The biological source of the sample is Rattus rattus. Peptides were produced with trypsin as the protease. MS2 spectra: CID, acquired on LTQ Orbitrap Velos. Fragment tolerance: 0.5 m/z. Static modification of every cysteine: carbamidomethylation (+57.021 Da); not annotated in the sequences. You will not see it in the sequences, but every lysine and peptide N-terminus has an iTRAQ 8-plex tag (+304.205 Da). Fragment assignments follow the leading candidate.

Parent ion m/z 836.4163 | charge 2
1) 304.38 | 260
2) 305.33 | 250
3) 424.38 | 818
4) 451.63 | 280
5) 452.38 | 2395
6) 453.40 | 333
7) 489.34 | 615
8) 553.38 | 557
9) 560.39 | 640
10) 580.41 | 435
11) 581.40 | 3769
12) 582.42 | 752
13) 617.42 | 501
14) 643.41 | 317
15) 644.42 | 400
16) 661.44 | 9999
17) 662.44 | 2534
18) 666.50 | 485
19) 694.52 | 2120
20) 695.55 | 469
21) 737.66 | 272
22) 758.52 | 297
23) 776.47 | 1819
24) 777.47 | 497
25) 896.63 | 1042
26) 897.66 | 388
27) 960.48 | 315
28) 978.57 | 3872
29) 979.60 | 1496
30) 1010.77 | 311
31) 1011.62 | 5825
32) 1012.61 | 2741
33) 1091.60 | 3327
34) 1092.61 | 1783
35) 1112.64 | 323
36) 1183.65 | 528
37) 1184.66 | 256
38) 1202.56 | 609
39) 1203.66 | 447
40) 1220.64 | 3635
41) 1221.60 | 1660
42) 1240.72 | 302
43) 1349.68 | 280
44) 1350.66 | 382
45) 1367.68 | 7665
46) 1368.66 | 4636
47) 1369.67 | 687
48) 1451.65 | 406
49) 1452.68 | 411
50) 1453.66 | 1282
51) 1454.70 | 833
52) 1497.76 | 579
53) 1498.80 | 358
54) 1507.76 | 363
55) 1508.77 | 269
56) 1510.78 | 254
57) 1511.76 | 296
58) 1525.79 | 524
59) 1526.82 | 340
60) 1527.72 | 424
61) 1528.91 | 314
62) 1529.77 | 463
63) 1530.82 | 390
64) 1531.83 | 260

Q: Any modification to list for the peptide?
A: Yes, list oxidation on W4.

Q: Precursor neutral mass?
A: The m/z less the proton mass (1.00728), all multiplied by 2, is 1670.818 Da.

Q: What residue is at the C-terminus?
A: The residue is arginine (R).

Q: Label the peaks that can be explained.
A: 304.38 is y_2 | 489.34 is y_4 | 560.39 is y_5 | 661.44 is y_6 | 776.47 is y_7 | 978.57 is y_8 | 1091.60 is y_9 | 1220.64 is y_10 | 452.38 is b_1 | 581.40 is b_2 | 694.52 is b_3 | 896.63 is b_4 | 1011.62 is b_5 | 1112.64 is b_6 | 1183.65 is b_7 | 1240.72 is b_8 | 1497.76 is b_10 | 643.41 is y_6-H2O | 644.42 is y_6-NH3 | 758.52 is y_7-H2O | 960.48 is y_8-H2O | 1202.56 is y_10-H2O | 424.38 is a_1 | 553.38 is a_2 | 666.50 is a_3 | 453.40 is b_1 isotope | 582.42 is b_2 isotope | 662.44 is y_6 isotope | 695.55 is b_3 isotope | 777.47 is y_7 isotope | 897.66 is b_4 isotope | 979.60 is y_8 isotope | 1012.61 is b_5 isotope | 1092.61 is y_9 isotope | 1184.66 is b_7 isotope | 1221.60 is y_10 isotope | 1498.80 is b_10 isotope

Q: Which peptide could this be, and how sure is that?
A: {"FEIW[Oxidation]DTAGQER": "90%"}

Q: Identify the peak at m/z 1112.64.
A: That peak, m/z 1112.64, is b_6: the first 6 residues (FEIWDT), charge 1+.

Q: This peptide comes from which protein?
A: Ras-related protein Rab-5A (Rab5a, M0RC99, Rattus norvegicus), residues 71 to 81; the same sequence is also encoded elsewhere (other genes: 3).

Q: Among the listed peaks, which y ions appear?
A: y2, y4, y5, y6, y7, y8, y9 and y10.

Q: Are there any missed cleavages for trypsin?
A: Count: 0.